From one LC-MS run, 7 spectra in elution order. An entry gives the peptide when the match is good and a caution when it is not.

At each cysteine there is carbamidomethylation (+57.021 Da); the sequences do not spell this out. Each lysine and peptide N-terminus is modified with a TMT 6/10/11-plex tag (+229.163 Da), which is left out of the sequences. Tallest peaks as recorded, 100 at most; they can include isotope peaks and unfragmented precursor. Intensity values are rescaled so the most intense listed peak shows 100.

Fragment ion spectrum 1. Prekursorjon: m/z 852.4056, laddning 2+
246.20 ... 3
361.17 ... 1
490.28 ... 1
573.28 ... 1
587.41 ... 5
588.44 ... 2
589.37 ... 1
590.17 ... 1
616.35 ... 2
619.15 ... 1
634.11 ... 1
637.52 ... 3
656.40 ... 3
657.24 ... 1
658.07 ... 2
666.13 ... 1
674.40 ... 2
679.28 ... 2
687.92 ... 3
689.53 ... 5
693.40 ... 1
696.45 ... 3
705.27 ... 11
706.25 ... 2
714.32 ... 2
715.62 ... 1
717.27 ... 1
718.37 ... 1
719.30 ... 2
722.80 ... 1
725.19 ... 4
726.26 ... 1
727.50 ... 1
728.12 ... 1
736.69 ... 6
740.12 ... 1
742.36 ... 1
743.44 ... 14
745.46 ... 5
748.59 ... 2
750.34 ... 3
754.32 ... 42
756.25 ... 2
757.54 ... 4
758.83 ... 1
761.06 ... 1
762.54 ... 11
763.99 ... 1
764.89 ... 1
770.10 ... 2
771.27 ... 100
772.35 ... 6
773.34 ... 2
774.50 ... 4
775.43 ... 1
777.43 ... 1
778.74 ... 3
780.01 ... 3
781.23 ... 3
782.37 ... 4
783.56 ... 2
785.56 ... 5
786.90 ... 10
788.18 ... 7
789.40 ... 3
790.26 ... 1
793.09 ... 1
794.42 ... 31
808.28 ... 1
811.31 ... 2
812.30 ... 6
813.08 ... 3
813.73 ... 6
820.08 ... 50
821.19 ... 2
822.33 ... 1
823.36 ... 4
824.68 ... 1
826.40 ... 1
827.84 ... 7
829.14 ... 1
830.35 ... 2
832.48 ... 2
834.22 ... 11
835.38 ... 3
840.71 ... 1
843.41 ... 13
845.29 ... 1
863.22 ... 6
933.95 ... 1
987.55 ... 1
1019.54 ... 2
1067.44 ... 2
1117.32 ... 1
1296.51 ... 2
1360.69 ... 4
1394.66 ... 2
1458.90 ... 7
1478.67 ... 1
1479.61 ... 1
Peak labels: 246.20 [y2 +AR]; 863.22 [y7]; 587.41 [b1 +K]; 656.40 [b2-H2O]; 743.44 [b3-H3PO4]; 823.36 [b3-H2O]; 1360.69 [b8-H3PO4]; 843.41 [p-H2O++]; 588.44 [b1 iso1]; 657.24 [b2-H2O iso1]
Putative IDs:
* KSS(ph)PEM(ox)EDAR: high, 85%
Molecular formula: C61[13C]8H117N16[15N]2O27PS
Error: -2.1 ppm
Order not fixed by the main ion series: S2-S3, P4-D8, A9-R10

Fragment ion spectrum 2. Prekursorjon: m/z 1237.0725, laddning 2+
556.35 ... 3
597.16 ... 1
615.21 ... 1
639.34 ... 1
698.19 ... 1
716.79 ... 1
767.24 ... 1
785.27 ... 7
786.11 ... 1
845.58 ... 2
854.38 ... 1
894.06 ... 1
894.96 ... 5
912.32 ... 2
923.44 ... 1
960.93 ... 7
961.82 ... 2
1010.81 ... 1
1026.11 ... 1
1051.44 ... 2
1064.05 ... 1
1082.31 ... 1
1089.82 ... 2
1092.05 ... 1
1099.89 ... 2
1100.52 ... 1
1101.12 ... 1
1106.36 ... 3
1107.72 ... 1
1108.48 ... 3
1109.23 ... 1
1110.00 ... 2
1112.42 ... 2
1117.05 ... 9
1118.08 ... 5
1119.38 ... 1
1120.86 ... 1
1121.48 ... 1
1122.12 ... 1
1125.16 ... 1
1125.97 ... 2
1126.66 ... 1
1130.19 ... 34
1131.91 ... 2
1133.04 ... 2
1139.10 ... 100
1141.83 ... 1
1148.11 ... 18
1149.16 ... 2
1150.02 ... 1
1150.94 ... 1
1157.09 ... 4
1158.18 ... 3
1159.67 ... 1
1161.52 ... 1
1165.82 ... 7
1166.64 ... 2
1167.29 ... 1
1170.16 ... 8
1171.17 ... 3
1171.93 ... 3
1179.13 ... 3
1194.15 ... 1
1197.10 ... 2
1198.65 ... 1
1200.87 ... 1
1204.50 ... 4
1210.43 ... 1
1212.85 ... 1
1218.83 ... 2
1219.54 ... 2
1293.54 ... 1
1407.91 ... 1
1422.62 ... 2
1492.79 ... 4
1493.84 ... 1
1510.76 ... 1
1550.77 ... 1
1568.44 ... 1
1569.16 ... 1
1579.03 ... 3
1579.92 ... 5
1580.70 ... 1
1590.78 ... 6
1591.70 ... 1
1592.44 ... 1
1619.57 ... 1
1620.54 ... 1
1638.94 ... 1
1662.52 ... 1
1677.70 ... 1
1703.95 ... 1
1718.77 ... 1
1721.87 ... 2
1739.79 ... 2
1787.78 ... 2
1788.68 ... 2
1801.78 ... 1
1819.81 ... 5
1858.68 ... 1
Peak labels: 556.35 [y4]; 1051.44 [y8]; 1590.78 [y13]; 1108.48 [b8]; 1492.79 [y13-H3PO4]; 785.27 [b6-H3PO4]; 1819.81 [b15-H3PO4]; 786.11 [b6-H3PO4 iso1]; 1493.84 [y13-H3PO4 iso1]; 1591.70 [y13 iso1]
Putative IDs:
* QGSITS(ph)PQANEQSVT(ph)PQRR: low, 55%
* QGSITS(ph)PQANEQS(ph)VTPQRR: very low, 15%
* QGSIT(ph)SPQANEQSVT(ph)PQRR: very low, 5%
* QGS(ph)ITSPQANEQSVT(ph)PQRR: very low, 5%
The site of the modification is ambiguous.

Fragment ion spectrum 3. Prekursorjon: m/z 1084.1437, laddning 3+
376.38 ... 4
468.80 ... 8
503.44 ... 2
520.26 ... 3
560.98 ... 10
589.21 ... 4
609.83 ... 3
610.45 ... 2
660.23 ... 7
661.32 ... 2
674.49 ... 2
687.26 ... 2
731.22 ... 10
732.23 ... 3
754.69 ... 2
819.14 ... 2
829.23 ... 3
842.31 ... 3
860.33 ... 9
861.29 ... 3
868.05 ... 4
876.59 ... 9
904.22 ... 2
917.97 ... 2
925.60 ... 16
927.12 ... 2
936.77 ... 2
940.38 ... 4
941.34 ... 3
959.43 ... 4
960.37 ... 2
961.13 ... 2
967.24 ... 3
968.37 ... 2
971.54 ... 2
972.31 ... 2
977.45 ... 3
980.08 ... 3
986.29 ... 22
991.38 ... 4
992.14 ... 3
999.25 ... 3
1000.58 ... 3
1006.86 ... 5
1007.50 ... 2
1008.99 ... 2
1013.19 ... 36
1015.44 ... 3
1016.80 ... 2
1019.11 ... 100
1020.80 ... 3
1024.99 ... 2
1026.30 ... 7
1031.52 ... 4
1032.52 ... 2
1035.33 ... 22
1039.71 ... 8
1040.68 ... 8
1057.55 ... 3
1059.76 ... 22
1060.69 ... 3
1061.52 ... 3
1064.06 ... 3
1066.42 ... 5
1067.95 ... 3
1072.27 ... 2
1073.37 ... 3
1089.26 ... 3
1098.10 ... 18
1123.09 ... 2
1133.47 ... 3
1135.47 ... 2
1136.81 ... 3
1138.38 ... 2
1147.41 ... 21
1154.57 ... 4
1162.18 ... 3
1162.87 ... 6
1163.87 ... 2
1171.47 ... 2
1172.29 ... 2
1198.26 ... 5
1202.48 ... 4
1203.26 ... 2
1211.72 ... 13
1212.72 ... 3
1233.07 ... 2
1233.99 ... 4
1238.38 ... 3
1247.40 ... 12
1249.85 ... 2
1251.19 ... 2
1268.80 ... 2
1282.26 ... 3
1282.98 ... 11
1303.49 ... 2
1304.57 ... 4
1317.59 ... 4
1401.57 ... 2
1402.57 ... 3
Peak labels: 376.38 [y1 +K]; 520.26 [y3 +SG]; 687.26 [y4 +S(ph)]; 1057.55 [y8]; 1171.47 [y9 +N]; 1401.57 [y11 +TE]; 925.60 [b11++]; 1147.41 [b15++]; 1211.72 [b16++ +E]; 1247.40 [b17++ +A]; 1282.98 [b18++ +A]; 731.22 [y6-H3PO4]; 860.33 [y7-H3PO4]; 560.98 [b6-H3PO4++]; 876.59 [b11-H3PO4++]; 927.12 [b12-H3PO4++]; 1198.26 [b17-H3PO4++]; 732.23 [y6-H3PO4 iso1]; 861.29 [y7-H3PO4 iso1]; 1402.57 [y11 iso1]
Putative IDs:
* SKFDS(ph)DEEEEDTENVEAAS(ph)SGK: moderate, 65%
* SKFDS(ph)DEEEEDTENVEAASS(ph)GK: very low, 15%
* S(ph)KFDSDEEEEDTENVEAAS(ph)SGK: very low, 15%
The site of the modification is ambiguous.

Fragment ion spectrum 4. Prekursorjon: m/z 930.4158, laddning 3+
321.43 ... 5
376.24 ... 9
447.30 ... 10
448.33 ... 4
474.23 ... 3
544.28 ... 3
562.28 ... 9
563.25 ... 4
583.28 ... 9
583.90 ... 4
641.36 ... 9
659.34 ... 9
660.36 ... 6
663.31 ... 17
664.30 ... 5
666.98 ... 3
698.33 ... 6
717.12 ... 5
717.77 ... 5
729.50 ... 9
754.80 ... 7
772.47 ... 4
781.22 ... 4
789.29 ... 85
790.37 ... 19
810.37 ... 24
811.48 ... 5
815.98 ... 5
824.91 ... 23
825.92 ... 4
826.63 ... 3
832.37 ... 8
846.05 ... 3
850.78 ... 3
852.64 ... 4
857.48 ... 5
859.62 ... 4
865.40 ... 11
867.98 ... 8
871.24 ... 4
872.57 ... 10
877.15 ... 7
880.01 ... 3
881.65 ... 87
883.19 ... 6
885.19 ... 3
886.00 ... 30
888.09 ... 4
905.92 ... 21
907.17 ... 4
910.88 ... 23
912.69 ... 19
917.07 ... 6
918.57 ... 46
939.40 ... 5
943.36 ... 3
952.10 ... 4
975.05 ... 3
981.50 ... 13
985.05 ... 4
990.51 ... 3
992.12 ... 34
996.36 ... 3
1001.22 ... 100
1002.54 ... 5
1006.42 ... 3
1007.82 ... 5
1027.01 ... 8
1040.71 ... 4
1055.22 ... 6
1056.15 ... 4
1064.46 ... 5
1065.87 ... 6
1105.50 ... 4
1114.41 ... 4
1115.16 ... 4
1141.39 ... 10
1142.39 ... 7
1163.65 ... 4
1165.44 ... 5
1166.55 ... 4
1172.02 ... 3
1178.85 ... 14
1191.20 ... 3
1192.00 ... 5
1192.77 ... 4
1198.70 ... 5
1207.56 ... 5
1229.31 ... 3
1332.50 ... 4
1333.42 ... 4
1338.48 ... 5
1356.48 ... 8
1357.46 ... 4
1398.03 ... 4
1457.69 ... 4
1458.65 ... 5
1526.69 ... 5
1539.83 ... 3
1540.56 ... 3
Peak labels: 376.24 [y1 +K]; 447.30 [y2 +A]; 562.28 [y3 +D]; 663.31 [y4 +T]; 810.37 [y5 +F]; 939.40 [y6 +E]; 1165.44 [y8 +PE]; 583.28 [y8++]; 1332.50 [y9 +S(ph)]; 824.91 [y12++ +SQT]; 1001.22 [y16++]; 474.23 [b2 +ED]; 789.29 [b5 +GEE]; 1141.39 [b9]; 1356.48 [b11 +SQ]; 1457.69 [b12 +T]; 729.50 [b12++]; 1114.41 [b18++]; 544.28 [y3-H2O]; 992.12 [y16-H2O++]; 1526.69 [b13-H3PO4]; 981.50 [b16-H2O++]; 448.33 [y2 iso1]; 563.25 [y3 iso1]; 664.30 [y4 iso1]; 790.37 [b5 iso1]; 811.48 [y5 iso1]; 1142.39 [b9 iso1]; 1166.55 [y8 iso1]; 1357.46 [b11 iso1]
Putative IDs:
* EDGEEPPGTSQTS(ph)PEEFTDAK: very high, 99%
Molecular formula: C109[13C]8H180N25[15N]2O49P
Error: -4.1 ppm
Order not fixed by the main ion series: E1-D2, G3-E5, P6-T9, S10-Q11, P14-E15

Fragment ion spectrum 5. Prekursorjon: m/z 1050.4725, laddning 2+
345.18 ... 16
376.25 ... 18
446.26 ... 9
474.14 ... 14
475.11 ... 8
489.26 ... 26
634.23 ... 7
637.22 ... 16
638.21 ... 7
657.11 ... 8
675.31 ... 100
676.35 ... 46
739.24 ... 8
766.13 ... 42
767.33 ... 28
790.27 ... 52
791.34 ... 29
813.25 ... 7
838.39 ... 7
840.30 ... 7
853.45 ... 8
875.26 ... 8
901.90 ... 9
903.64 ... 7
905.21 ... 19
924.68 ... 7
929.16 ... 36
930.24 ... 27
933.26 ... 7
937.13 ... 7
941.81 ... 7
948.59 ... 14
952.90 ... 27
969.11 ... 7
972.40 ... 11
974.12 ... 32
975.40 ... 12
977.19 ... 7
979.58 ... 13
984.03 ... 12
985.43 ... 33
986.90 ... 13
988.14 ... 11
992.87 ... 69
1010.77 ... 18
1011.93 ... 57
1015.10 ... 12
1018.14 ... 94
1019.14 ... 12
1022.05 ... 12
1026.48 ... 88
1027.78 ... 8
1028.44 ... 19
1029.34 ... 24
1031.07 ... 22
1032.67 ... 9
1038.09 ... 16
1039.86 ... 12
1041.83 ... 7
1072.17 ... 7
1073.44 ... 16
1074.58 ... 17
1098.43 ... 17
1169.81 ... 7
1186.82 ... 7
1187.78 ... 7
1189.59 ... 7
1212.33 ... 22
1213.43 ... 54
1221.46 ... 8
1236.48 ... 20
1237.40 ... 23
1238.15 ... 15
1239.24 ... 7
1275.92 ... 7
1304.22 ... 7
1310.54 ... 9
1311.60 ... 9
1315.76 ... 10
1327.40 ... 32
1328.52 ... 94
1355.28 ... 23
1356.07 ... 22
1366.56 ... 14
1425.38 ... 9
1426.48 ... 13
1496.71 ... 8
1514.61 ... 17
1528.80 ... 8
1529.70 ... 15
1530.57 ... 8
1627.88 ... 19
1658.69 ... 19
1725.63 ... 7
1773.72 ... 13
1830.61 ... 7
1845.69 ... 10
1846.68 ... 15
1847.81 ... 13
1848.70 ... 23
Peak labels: 376.25 [y1 +K]; 489.26 [y2 +L]; 675.31 [y4 +GE]; 790.27 [y5 +D]; 905.21 [y6 +D]; 1072.17 [y7 +S(ph)]; 345.18 [b1 +D]; 474.14 [b2 +E]; 637.22 [b3 +Y]; 766.13 [b4 +E]; 929.16 [b5 +Y]; 1028.44 [b6 +V]; 1310.54 [b8 +S(ph)D]; 1425.38 [b9 +D]; 974.12 [y7-H3PO4]; 1073.44 [y8-H3PO4]; 1236.48 [y9-H3PO4]; 1528.80 [y11-H3PO4]; 1212.33 [b8-H3PO4]; 1327.40 [b9-H3PO4]; 446.26 [a2]; 638.21 [b3 iso1]; 676.35 [y4 iso1]; 791.34 [y5 iso1]; 930.24 [b5 iso1]; 1311.60 [b8 iso1]
Putative IDs:
* DEYEYVS(ph)DDGELK: very high, 99%
Molecular formula: C83[13C]8H137N16[15N]2O36P
Error: -4.1 ppm
Order not fixed by the main ion series: G10-E11

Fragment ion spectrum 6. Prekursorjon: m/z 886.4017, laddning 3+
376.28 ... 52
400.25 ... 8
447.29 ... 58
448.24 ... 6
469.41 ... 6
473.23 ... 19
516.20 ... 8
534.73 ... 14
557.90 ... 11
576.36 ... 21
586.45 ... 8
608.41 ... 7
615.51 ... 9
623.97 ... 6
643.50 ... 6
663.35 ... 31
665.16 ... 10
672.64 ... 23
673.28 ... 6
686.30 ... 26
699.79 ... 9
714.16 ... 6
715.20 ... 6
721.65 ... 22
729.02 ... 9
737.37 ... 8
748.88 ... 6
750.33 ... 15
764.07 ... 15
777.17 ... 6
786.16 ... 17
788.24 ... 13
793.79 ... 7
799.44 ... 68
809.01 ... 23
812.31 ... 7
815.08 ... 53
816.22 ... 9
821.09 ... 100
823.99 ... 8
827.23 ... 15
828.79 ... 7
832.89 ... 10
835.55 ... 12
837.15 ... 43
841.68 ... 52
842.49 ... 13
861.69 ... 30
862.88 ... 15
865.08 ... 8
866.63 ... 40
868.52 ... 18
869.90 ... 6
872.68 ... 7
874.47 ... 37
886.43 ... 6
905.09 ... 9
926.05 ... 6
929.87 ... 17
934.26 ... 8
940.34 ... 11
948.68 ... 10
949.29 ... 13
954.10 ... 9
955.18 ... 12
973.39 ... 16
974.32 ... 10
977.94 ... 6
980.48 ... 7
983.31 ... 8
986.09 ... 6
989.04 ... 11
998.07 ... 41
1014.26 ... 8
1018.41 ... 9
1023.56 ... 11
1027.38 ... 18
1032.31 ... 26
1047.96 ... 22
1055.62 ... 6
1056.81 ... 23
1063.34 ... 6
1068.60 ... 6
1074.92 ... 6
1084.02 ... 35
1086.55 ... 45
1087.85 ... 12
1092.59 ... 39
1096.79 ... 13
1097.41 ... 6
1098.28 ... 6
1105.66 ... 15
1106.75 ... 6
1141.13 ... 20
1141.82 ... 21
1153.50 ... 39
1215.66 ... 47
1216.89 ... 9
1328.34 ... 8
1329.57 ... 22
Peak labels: 376.28 [y1 +K]; 447.29 [y2 +A]; 576.36 [y3 +E]; 663.35 [y4 +S]; 750.33 [y5 +S]; 1032.31 [y7 +S(ph)D]; 1328.34 [y9 +S(ph)E]; 721.65 [y10++ +N]; 786.16 [y11++ +E]; 929.87 [y14++ +SSI]; 516.20 [b3 +ASQ]; 686.30 [b5 +GL]; 799.44 [b6 +L]; 1086.55 [b9 +SSI]; 1215.66 [b10 +E]; 608.41 [b10++]; 748.88 [b12++ +NS(ph)]; 998.07 [b16++]; 737.37 [y11-H3PO4++]; 793.79 [y12-H3PO4++]; 1068.60 [b9-H2O]; 699.79 [b12-H3PO4++]; 989.04 [b16-H2O++]; 1092.59 [b19-H3PO4++]; 448.24 [y2 iso1]
Putative IDs:
* ASQGLLSSIENS(ph)ES(ph)DSSEAK: moderate, 65%
* ASQGLLSSIENS(ph)ESDS(ph)SEAK: very low, 30%
The site of the modification is ambiguous.

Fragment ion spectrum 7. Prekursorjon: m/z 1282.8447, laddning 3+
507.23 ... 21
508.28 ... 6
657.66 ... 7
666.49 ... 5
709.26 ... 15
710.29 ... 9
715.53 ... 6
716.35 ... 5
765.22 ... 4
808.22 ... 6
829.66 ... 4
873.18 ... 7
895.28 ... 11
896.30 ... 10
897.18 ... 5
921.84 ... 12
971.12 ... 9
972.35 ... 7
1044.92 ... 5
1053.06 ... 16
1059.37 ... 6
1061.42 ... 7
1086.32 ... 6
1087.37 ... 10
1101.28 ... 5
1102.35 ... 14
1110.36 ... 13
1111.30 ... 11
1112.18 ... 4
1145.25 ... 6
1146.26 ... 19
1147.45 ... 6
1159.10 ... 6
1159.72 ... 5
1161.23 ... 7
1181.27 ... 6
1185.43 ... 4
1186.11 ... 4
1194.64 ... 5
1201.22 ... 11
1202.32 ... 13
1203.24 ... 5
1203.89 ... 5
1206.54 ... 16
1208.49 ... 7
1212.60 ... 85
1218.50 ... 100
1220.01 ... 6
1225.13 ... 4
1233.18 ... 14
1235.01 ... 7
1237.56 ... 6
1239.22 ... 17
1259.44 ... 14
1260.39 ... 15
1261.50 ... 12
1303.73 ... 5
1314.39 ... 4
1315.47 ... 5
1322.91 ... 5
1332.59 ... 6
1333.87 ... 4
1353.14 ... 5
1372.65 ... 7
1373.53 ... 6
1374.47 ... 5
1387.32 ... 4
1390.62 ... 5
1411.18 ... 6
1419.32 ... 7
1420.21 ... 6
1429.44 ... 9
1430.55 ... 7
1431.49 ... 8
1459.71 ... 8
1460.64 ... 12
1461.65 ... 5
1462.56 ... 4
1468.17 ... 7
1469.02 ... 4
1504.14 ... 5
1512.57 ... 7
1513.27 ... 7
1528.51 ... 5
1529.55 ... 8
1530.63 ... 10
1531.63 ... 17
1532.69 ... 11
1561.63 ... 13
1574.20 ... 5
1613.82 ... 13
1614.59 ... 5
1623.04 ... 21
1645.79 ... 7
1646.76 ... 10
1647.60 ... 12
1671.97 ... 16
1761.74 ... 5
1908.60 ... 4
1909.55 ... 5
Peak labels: 507.23 [y5]; 709.26 [y7 +SD]; 808.22 [y8 +V]; 895.28 [y9 +S]; 1259.44 [y12 +NSY]; 1372.65 [y13 +I]; 1459.71 [y14 +S]; 1530.63 [y15 +A]; 1645.79 [y16 +D]; 1647.60 [y30++]; 971.12 [b6]; 1086.32 [b7 +D]; 1314.39 [b9 +DL]; 1429.44 [b10 +D]; 1528.51 [b11 +V]; 1159.10 [b17++]; 1512.57 [y15-H2O]; 1218.50 [y23-H3PO4++]; 666.49 [b10-H3PO4++]; 921.84 [b14-H3PO4++]; 1110.36 [b17-H3PO4++]; 1201.22 [b8 or y22-NH3++]; 508.28 [y5 iso1]; 1373.53 [y13 iso1]
Putative IDs:
* RS(ph)SSEDDDLDVES(ph)DFDDASINSYSVSDGSTSR: very low, 35%
* RSSS(ph)EDDDLDVES(ph)DFDDASINSYSVSDGSTSR: very low, 30%
* RSS(ph)SEDDDLDVES(ph)DFDDASINSYSVSDGSTSR: very low, 30%
The site of the modification is ambiguous.

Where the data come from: Species sampled: Homo sapiens. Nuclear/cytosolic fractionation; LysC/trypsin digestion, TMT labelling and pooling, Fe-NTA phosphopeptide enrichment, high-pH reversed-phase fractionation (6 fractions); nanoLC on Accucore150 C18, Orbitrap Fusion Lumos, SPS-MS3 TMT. Conditions of this sample: strain: HEK293T; material: cells; extract: phosphopeptide enrichment (Fe-NTA); fraction: 2. Proteolysis: trypsin. Fragmentation by CID; spectra measured on Orbitrap Fusion Lumos. Expect fragment mass errors of up to 0.5 m/z.